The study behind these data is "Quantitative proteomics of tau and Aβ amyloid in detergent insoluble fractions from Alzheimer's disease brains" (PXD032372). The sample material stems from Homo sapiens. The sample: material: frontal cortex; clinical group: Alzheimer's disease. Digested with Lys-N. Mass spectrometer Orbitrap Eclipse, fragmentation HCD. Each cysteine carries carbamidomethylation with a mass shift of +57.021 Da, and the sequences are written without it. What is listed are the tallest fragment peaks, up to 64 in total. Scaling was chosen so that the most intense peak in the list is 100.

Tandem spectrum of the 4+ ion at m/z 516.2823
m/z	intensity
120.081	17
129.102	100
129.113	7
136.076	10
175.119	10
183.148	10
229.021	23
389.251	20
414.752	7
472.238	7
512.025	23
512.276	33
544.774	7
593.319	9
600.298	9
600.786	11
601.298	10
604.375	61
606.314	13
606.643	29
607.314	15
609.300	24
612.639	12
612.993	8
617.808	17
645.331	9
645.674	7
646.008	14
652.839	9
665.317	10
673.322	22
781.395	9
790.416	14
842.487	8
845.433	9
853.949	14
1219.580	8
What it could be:
1. KVQQGERDFEQISKTIR | 99%
Elemental formula: C88H148N28O29; Calculated monoisotopic mass: 2061.0967 Da; Intensity explained: 47%; Bonds covered: 8 of 16; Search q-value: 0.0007; From protein: Sorting nexin-2 (SNX2, O60749); Protein's organism: Homo sapiens; Precursor neutral mass: 2061.100 Da
Ions assigned: 120.081 imm F; 129.113 imm R; 175.119 y1; 389.251 y3; 414.752 y7-17^2; 512.025 precursor-17^4; 512.276 precursor-17^4+i; 544.774 b9^2; 600.298 b10-18^2; 600.786 b10-17^2; 604.375 y5; 609.300 b10^2; 645.331 y16^3; 673.322 b11^2; 781.395 y13-17^2; 845.433 y14-17^2; 853.949 y14^2